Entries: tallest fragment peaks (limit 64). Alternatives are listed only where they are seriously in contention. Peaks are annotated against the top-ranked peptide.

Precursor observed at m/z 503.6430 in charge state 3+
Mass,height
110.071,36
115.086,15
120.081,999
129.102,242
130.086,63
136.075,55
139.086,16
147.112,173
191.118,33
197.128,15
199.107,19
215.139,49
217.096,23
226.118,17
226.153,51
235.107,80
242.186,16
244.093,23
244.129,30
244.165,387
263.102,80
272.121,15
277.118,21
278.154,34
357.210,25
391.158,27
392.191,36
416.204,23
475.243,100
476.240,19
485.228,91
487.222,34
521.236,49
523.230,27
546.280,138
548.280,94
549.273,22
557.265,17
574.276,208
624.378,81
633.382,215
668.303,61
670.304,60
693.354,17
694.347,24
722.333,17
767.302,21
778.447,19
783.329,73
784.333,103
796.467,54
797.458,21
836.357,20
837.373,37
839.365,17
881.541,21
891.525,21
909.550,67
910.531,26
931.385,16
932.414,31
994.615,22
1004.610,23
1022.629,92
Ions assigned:
- 244.165: y2
- 129.102: y1-H2O
- 633.382: b11++
- 147.112: y1
- 1022.629: b9
- 624.378: b11-H2O++
- 909.550: b8
- 130.086: y1-NH3
- 796.467: b7
- 226.153: y2-H2O
- 215.139: a2
- 357.210: int(LKD)
Candidate peptides:
  ELLRVGQLLKDPK (prob. 0.90)
Elemental formula: C68H121N19O19 | Bond coverage: 5 of 12 | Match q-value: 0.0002 | Protein's organism: Mus musculus | Precursor neutral mass: 1507.907 Da | Stretches of unproven order: E1-Q7, K10-D11

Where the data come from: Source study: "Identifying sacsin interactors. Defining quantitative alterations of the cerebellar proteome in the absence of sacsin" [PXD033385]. Organisms in this study: Homo sapiens and Mus musculus. The study asks what sacsin, the protein lost in the neurodegenerative ataxia ARSACS, does in neurons. Endogenous sacsin was immunoprecipitated from SH-SY5Y cells differentiated into neurons, with SACS knockout cells as the negative control, to find its interactors. Label-free proteomics compared cerebella of 5-month-old Sacs knockout and wild-type mice (3 each, each injected twice). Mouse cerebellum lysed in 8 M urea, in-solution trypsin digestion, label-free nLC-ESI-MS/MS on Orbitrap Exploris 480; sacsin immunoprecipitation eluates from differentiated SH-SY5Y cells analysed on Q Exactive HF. Sample details: strain: C57BL/6; material: cerebellum; genotype: Sacs knockout; extract: whole tissue lysate (8 M urea); method: Orbitrap Exploris 480. The proteins underwent trypsin digestion. Fragmentation | HCD.